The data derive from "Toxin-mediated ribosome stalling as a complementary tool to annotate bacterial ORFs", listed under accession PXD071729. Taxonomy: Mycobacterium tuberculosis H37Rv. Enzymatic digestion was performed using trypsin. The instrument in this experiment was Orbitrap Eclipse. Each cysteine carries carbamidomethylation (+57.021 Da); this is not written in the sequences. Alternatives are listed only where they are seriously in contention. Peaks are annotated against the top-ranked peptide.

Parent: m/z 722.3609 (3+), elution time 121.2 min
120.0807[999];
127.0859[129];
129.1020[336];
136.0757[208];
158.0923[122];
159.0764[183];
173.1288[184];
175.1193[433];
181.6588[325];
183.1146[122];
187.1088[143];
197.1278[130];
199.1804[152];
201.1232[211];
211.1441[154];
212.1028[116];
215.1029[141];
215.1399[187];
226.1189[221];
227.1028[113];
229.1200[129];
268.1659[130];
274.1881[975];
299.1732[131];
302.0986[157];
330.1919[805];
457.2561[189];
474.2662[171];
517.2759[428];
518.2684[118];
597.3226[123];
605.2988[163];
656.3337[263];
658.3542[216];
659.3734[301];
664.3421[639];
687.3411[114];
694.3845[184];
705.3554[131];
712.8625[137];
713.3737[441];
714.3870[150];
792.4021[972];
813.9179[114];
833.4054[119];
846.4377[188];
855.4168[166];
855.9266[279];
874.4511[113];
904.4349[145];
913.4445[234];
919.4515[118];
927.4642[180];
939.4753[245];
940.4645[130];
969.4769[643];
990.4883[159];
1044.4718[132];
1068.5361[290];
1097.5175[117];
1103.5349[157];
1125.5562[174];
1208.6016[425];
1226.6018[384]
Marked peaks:
m/z 175.12: y(1)
m/z 274.19: y(2)
m/z 517.28: y(5)
m/z 664.34: y(6)
m/z 792.40: y(8)
m/z 939.48: y(9)
m/z 302.10: b(3)
m/z 656.33: b(6)
m/z 1068.54: b(10)
m/z 1125.56: b(11)
m/z 1226.60: b(12)
m/z 687.34: b(13)^2
m/z 158.09: y(1)-17
m/z 874.45: y(17)-17^2
m/z 1208.60: b(12)-18
m/z 605.30: b(12)-17^2
m/z 159.08: a(2)
m/z 187.11: internal DV-28
m/z 215.10: internal DV
m/z 120.08: immonium F
Best hit: ADDVVRPTDVGTFAGFGADVR (0.99)
Modified residues: none
Matched intensity: 45%
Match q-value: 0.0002
Protein: Conserved alanine rich protein (Rv2728c, I6X579)
Location: 52-72
Measured neutral mass: 2164.061 Da